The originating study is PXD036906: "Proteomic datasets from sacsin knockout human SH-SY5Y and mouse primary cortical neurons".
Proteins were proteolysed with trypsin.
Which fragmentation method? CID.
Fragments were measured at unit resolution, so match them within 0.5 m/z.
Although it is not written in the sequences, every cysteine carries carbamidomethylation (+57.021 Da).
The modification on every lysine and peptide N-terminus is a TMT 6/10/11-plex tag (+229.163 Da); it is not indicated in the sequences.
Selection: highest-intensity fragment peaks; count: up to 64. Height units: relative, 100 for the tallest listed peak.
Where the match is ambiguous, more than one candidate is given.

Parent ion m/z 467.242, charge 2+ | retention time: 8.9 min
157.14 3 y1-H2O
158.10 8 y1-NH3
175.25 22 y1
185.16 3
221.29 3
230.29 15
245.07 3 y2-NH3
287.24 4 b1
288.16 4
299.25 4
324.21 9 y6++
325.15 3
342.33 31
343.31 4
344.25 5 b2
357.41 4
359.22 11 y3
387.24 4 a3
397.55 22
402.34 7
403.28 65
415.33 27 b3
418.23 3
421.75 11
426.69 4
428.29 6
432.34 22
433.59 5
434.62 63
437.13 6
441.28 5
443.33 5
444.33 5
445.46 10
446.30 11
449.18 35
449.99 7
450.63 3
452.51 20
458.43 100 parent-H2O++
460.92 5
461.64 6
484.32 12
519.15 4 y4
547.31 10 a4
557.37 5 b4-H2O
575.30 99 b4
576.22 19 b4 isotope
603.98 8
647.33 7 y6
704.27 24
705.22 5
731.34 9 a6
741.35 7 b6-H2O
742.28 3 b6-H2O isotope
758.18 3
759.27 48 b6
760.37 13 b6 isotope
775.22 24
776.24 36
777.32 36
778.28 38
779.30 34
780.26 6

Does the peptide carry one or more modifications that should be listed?
Negative.

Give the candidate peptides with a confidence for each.
GGACPSR
Conf.: very likely, 95%
Runners-up: nothing close

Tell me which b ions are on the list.
b1, b2, b3, b4 and b6.

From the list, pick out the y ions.
y1, y3, y4 and y6.

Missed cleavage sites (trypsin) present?
It has none.